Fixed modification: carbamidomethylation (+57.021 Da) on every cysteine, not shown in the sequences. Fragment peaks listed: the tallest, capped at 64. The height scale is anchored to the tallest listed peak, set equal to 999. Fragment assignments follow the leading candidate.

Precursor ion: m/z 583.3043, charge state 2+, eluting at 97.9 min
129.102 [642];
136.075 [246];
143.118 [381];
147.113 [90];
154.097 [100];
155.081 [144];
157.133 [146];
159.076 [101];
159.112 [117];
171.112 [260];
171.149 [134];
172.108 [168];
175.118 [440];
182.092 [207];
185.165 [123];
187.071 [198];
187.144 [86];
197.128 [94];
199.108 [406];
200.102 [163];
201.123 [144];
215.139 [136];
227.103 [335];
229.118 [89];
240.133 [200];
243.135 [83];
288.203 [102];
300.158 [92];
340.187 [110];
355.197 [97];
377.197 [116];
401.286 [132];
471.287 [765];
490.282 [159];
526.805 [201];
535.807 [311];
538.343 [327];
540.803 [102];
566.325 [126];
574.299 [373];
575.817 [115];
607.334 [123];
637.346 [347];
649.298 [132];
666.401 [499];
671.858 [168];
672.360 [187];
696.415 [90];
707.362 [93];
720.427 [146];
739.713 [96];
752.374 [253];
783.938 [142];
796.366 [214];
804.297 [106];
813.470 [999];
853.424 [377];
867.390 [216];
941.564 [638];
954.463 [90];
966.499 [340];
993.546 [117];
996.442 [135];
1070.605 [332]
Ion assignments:
* 172.108 = a2
* 175.118 = y1
* 182.092 = b2-18
* 200.102 = b2
* 377.197 = y3
* 490.282 = y4
* 574.299 = prec-18^2
* 637.346 = y5
* 752.374 = y6
* 853.424 = y7
* 966.499 = y8
Plausible peptides:
* QALTDFLMAR (high, 99%)
Modified residues: none
Elemental formula: C51H84N14O15S
Observed mass: 1164.594 Da
Stretches of unproven order: Q1-A2, M8-A9

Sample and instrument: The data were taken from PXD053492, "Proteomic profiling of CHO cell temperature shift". Sampled organism(s): Cricetulus griseus. Conditions of this sample: strain: CHO-K1 (monoclonal antibody producing); material: cells; medium: SFM-II; treatment: 37 °C (no shift). Proteins were subjected to digestion with trypsin. Peptides were fragmented with HCD and the spectra were recorded on Orbitrap Eclipse.